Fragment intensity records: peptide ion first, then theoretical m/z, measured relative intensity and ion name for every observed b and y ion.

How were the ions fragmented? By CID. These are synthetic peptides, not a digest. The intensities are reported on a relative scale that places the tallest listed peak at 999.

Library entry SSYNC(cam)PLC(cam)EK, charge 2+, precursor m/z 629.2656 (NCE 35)
- 542.234, 999 "y8 2+"
- 646.323, 999 "y5"
- 806.354, 586 "y6"
- 920.396, 467 "y7"
- 612.208, 345 "b5"
- 436.186, 315 "y3"
- 452.178, 196 "b4"
- 822.345, 108 "b7"
- 1083.460, 106 "y8"
- 585.750, 96 "y9 2+"
- 982.376, 85 "b8"
- 276.155, 85 "y2"
- 1111.418, 54 "b9"
- 460.702, 47 "y7 2+"
- 549.270, 39 "y4"
- 338.135, 28 "b3"
- 403.680, 26 "y6 2+"
- 709.261, 5 "b6"
- 175.071, 2 "b2"
- 1170.492, 2 "y9"
- 323.665, 1 "y5 2+"

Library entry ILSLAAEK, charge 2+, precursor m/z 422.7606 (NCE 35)
- 618.346, 999 "y6"
- 227.175, 318 "b2"
- 731.430, 60 "y7"
- 531.314, 32 "y5"
- 314.207, 23 "b3"
- 418.230, 14 "y4"
- 347.193, 14 "y3"
- 498.329, 6 "b5"
- 147.113, 5 "y1"
- 276.155, 5 "y2"
- 698.408, 4 "b7"
- 366.219, 3 "y7 2+"
- 309.676, 2 "y6 2+"
- 569.366, 2 "b6"

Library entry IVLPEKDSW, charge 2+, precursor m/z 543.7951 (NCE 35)
- 761.346, 999 "y6"
- 874.430, 623 "y7"
- 437.719, 456 "y7 2+"
- 213.160, 366 "b2"
- 326.244, 295 "b3"
- 882.493, 76 "b8"
- 381.177, 38 "y6 2+"
- 205.097, 36 "y1"
- 664.294, 17 "y5"
- 535.251, 16 "y4"
- 795.461, 13 "b7"
- 973.499, 10 "y8"
- 292.129, 10 "y2"
- 423.297, 8 "b4"
- 441.750, 5 "b8 2+"
- 680.434, 4 "b6"
- 407.156, 2 "y3"
- 552.339, 2 "b5"
- 487.253, 2 "y8 2+"
- 332.650, 1 "y5 2+"

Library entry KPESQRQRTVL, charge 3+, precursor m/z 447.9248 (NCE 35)
- 607.336, 999 "y10 2+"
- 442.230, 130 "b4"
- 558.810, 46 "y9 2+"
- 494.288, 34 "y8 2+"
- 226.155, 6 "b2"
- 355.198, 4 "b3"
- 616.378, 3 "y5"
- 363.698, 2 "b6 2+"
- 556.302, 2 "b9 2+"
- 386.743, 2 "y6 2+"
- 488.319, 1 "y4"
- 505.778, 1 "b8 2+"
- 231.170, 1 "y2"
- 132.102, 1 "y1"
- 570.288, 1 "b5"
- 332.218, 1 "y3"
- 726.389, 1 "b6"
- 450.772, 1 "y7 2+"
- 772.479, 1 "y6"

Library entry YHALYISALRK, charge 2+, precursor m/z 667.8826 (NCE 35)
- 1034.636, 999 "y9"
- 301.130, 729 "b2"
- 850.515, 587 "y7"
- 372.167, 465 "b3"
- 963.599, 438 "y8"
- 586.351, 412 "y10 2+"
- 687.451, 395 "y6"
- 594.830, 360 "b10 2+"
- 574.367, 319 "y5"
- 648.314, 265 "b5"
- 761.398, 201 "b6"
- 485.251, 186 "b4"
- 487.335, 92 "y4"
- 517.821, 63 "y9 2+"
- 848.430, 52 "b7"
- 1032.551, 45 "b9"
- 303.214, 39 "y2"
- 919.467, 34 "b8"
- 416.298, 34 "y3"
- 1188.652, 25 "b10"
- 482.303, 3 "y8 2+"
- 1171.695, 2 "y10"
- 425.761, 2 "y7 2+"
- 381.203, 2 "b6 2+"
- 344.229, 2 "y6 2+"
- 424.719, 1 "b7 2+"
- 287.687, 1 "y5 2+"

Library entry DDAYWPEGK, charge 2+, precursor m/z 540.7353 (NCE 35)
- 616.309, 999 "y5"
- 430.230, 823 "y4"
- 651.241, 493 "b5"
- 779.372, 484 "y6"
- 465.162, 428 "b4"
- 302.098, 333 "b3"
- 850.409, 273 "y7"
- 231.061, 161 "b2"
- 425.708, 58 "y7 2+"
- 877.336, 54 "b7"
- 204.134, 47 "y2"
- 333.177, 32 "y3"
- 483.222, 29 "y8 2+"
- 934.358, 28 "b8"
- 390.190, 23 "y6 2+"
- 748.294, 18 "b6"
- 215.618, 4 "y4 2+"
- 308.658, 1 "y5 2+"

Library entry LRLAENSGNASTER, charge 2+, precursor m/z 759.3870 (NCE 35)
- 1343.655, 999 "b13"
- 935.418, 948 "y9"
- 583.356, 645 "b5"
- 1248.582, 559 "y12"
- 734.343, 484 "y7"
- 557.286, 395 "b11 2+"
- 677.321, 372 "y6"
- 1135.497, 348 "y11"
- 697.399, 347 "b6"
- 1026.533, 305 "b10"
- 821.375, 276 "y8"
- 702.845, 264 "y13 2+"
- 270.192, 224 "b2"
- 1064.460, 213 "y10"
- 454.314, 202 "b4"
- 563.278, 198 "y5"
- 955.496, 184 "b9"
- 1113.565, 171 "b11"
- 492.241, 159 "y4"
- 1214.612, 134 "b12"
- 672.331, 125 "b13 2+"
- 468.212, 125 "y9 2+"
- 513.770, 123 "b10 2+"
- 784.431, 111 "b7"
- 405.209, 99 "y3"
- 304.162, 99 "y2"
- 841.453, 85 "b8"
- 568.252, 78 "y11 2+"
- 383.277, 74 "b3"
- 411.191, 74 "y8 2+"
- 478.251, 58 "b9 2+"
- 421.230, 3 "b8 2+"

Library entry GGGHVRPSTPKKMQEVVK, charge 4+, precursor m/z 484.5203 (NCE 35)
- 596.989, 999 "b17 3+"
- 607.677, 982 "y16 3+"
- 542.984, 796 "y14 3+"
- 563.967, 638 "b16 3+"
- 564.300, 638 "b6"
- 602.351, 615 "y5"
- 425.220, 496 "b9 2+"
- 425.576, 496 "y11 3+"
- 431.247, 370 "y7 2+"
- 509.961, 286 "y13 3+"
- 401.563, 285 "b12 3+"
- 588.670, 275 "y15 3+"
- 474.292, 230 "y4"
- 473.746, 230 "b10 2+"
- 530.944, 218 "b15 3+"
- 282.654, 207 "b6 2+"
- 733.391, 206 "y6"
- 686.387, 200 "y12 2+"
- 445.243, 198 "b13 3+"
- 408.199, 166 "b5"
- 845.446, 145 "b16 2+"
- 537.794, 135 "b11 2+"
- 457.927, 125 "y12 3+"
- 309.131, 118 "b4"
- 626.684, 85 "y17 3+"
- 147.113, 84 "y1"
- 637.860, 77 "y11 2+"
- 345.250, 67 "y3"
- 849.433, 65 "b9"
- 667.362, 65 "b13 2+"
- 362.883, 64 "y9 3+"
- 246.181, 61 "y2"
- 367.199, 59 "y6 2+"
- 795.912, 56 "b15 2+"
- 594.344, 54 "y10 2+"
- 731.391, 49 "b14 2+"
- 358.865, 41 "b11 3+"
- 495.294, 39 "y8 2+"
- 331.180, 36 "b7 2+"
- 861.486, 36 "y7"
- 283.816, 35 "b9 3+"
- 173.128, 33 "y3 2+"
- 661.353, 27 "b7"
- 396.565, 23 "y10 3+"
- 188.772, 22 "b6 3+"
- 487.930, 19 "b14 3+"
- 172.072, 14 "b3"
- 316.167, 14 "b10 3+"
- 287.834, 14 "y7 3+"
- 330.532, 13 "y8 3+"
- 155.069, 11 "b4 2+"
- 748.385, 7 "b8"
- 1074.580, 7 "b11"
- 250.133, 6 "b8 3+"
- 1086.634, 6 "y9"
- 221.122, 5 "b7 3+"
- 764.437, 4 "y13 2+"
- 301.679, 4 "y5 2+"
- 989.581, 3 "y8"
- 1187.682, 1 "y10"

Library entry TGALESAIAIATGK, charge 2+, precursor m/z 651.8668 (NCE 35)
- 831.493, 999 "y9"
- 960.536, 805 "y10"
- 560.340, 550 "y6"
- 673.424, 488 "y7"
- 376.219, 486 "y4"
- 744.461, 417 "y8"
- 927.515, 401 "b10"
- 489.303, 326 "y5"
- 814.430, 306 "b9"
- 472.240, 264 "b5"
- 1073.620, 231 "y11"
- 743.393, 224 "b8"
- 998.552, 210 "b11"
- 305.182, 203 "y3"
- 630.309, 177 "b7"
- 343.198, 152 "b4"
- 230.114, 149 "b3"
- 1099.599, 92 "b12"
- 559.272, 85 "b6"
- 537.314, 54 "y11 2+"
- 1144.657, 45 "y12"
- 204.134, 44 "y2"
- 572.832, 23 "y12 2+"
- 1156.621, 13 "b13"
- 601.343, 11 "y13 2+"
- 480.772, 7 "y10 2+"
- 1201.679, 4 "y13"
- 416.250, 2 "y9 2+"
- 337.216, 1 "y7 2+"

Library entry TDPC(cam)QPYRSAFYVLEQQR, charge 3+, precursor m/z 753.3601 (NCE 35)
- 743.825, 999 "b12 2+"
- 1021.499, 403 "y16 2+"
- 849.901, 391 "b14 2+"
- 673.363, 386 "y5"
- 793.359, 323 "b13 2+"
- 560.279, 301 "y4"
- 662.293, 251 "b11 2+"
- 914.422, 250 "b15 2+"
- 978.451, 216 "b16 2+"
- 772.431, 193 "y6"
- 1042.481, 157 "b17 2+"
- 828.928, 150 "y13 2+"
- 935.495, 150 "y7"
- 699.277, 143 "b6"
- 431.236, 102 "y3"
- 1082.563, 83 "y8"
- 588.759, 79 "b10 2+"
- 892.958, 68 "y14 2+"
- 602.224, 67 "b5"
- 698.870, 56 "y11 2+"
- 553.240, 53 "b9 2+"
- 972.973, 47 "y15 2+"
- 862.340, 41 "b7"
- 303.178, 41 "y2"
- 1018.441, 33 "b8"
- 620.820, 33 "y10 2+"
- 1176.510, 30 "b10"
- 577.304, 29 "y9 2+"
- 468.251, 28 "y7 2+"
- 541.785, 28 "y8 2+"
- 1079.013, 27 "y17 2+"
- 1323.579, 25 "b11"
- 474.165, 22 "b4"
- 780.402, 20 "y12 2+"
- 314.135, 13 "b3"
- 1486.642, 12 "b12"
- 217.082, 10 "b2"
- 337.185, 8 "y5 2+"
- 1105.473, 7 "b9"
- 1240.632, 5 "y10"
- 216.122, 5 "y3 2+"
- 1153.600, 3 "y9"
- 1585.710, 2 "b13"
- 1698.794, 1 "b14"
- 1656.849, 1 "y13"

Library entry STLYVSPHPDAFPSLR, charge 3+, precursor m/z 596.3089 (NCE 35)
- 743.378, 999 "y13 2+"
- 612.312, 931 "y11 2+"
- 661.846, 714 "y12 2+"
- 799.920, 687 "y14 2+"
- 568.796, 245 "y10 2+"
- 564.303, 235 "b5"
- 520.270, 220 "y9 2+"
- 465.234, 132 "b4"
- 584.785, 74 "b11 2+"
- 451.740, 56 "y8 2+"
- 302.171, 55 "b3"
- 902.473, 48 "y8"
- 189.087, 37 "b2"
- 651.335, 35 "b6"
- 472.288, 18 "y4"
- 690.393, 12 "y6"
- 850.444, 9 "y15 2+"
- 805.420, 8 "y7"
- 885.446, 7 "b8"
- 658.320, 7 "b12 2+"
- 748.388, 5 "b7"
- 403.214, 5 "y7 2+"
- 806.904, 4 "b15 2+"
- 619.356, 4 "y5"
- 443.227, 4 "b8 2+"
- 549.267, 3 "b10 2+"
- 706.846, 2 "b13 2+"
- 310.182, 2 "y5 2+"
- 375.235, 2 "y3"
- 236.648, 2 "y4 2+"
- 1039.532, 2 "y9"
- 750.362, 2 "b14 2+"
- 1136.585, 2 "y10"
- 288.203, 2 "y2"
- 188.121, 1 "y3 2+"
- 175.119, 1 "y1"
- 1223.617, 1 "y11"
- 1097.526, 1 "b10"
- 982.499, 1 "b9"
- 1168.563, 1 "b11"

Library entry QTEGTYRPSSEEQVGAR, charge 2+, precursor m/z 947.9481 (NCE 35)
- 768.874, 999 "y14 2+"
- 1059.506, 600 "y10"
- 659.347, 240 "y6"
- 530.257, 203 "y10 2+"
- 530.305, 203 "y5"
- 836.390, 159 "b7"
- 1236.549, 153 "b11"
- 1365.592, 119 "b12"
- 883.919, 81 "y16 2+"
- 875.422, 70 "y8"
- 1720.777, 51 "b16"
- 788.390, 48 "y7"
- 689.839, 45 "y12 2+"
- 833.395, 43 "y15 2+"
- 402.246, 37 "y4"
- 933.442, 36 "b8"
- 747.329, 33 "b13 2+"
- 1493.650, 27 "b13"
- 740.363, 26 "y13 2+"
- 683.299, 26 "b12 2+"
- 608.307, 23 "y11 2+"
- 303.178, 22 "y3"
- 1020.474, 21 "b9"
- 1592.719, 19 "b14"
- 1107.506, 17 "b10"
- 962.454, 15 "y9"
- 1649.740, 14 "b15"
- 416.178, 9 "b4"
- 359.156, 8 "b3"
- 860.892, 8 "b16 2+"
- 680.289, 7 "b6"
- 554.257, 7 "b10 2+"
- 1215.608, 6 "y11"
- 438.215, 5 "y8 2+"
- 517.225, 4 "b5"
- 467.225, 4 "b8 2+"
- 825.374, 3 "b15 2+"
- 1665.783, 2 "y15"
- 1536.740, 1 "y14"

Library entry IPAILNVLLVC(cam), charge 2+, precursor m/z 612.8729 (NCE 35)
- 1046.697, 999 "b10"
- 947.629, 674 "b9"
- 603.353, 638 "y5"
- 278.117, 465 "y2"
- 179.048, 289 "y1"
- 721.461, 205 "b7"
- 834.545, 166 "b8"
- 391.201, 114 "y3"
- 504.285, 94 "y4"
- 508.349, 87 "b5"
- 717.396, 54 "y6"
- 395.265, 34 "b4"
- 830.480, 19 "y7"
- 282.181, 19 "b3"
- 622.392, 9 "b6"
- 1111.654, 6 "y10"
- 211.144, 5 "b2"
- 1014.602, 3 "y9"